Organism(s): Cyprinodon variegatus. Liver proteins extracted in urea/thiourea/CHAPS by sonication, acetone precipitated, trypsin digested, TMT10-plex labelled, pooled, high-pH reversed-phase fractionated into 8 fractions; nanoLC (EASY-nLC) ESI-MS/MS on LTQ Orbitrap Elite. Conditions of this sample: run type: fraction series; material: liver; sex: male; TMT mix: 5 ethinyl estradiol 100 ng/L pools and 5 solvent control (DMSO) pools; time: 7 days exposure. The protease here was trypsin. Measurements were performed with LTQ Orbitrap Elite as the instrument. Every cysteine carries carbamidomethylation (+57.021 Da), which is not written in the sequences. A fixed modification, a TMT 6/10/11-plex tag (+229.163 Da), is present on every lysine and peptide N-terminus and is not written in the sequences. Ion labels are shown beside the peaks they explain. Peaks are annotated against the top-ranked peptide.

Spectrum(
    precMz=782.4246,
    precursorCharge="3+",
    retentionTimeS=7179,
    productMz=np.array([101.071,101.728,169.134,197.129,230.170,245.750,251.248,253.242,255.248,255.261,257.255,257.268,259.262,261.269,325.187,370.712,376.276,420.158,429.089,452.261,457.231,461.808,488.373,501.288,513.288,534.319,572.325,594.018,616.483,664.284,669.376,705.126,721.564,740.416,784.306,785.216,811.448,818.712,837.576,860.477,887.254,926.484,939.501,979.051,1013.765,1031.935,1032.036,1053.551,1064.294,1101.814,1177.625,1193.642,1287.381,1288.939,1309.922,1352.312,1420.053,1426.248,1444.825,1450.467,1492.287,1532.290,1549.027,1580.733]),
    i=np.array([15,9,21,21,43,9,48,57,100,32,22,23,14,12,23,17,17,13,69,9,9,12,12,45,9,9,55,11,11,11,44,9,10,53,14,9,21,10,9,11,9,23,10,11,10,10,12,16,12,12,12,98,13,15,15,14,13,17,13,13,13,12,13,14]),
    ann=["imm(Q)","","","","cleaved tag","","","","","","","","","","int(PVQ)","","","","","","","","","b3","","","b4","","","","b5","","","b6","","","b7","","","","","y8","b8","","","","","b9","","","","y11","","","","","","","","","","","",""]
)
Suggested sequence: VGDAPAAQNVPVAPVQLCPGR - 90%
Modifications: only the fixed ones | Chemical formula: C99[13C]4H170N29[15N]O30S | Calculated mass: 2344.2524 Da | Precursor mass error: -0.2 ppm | Share of listed intensity explained: 33% | Protein match: Alpha-2-HS-glycoprotein 2 (A0A3Q2DWT3) | Location: 344-364 | Species: Cyprinodon variegatus | Stretches of unproven order: V1-D3, P11-A13, P14-R21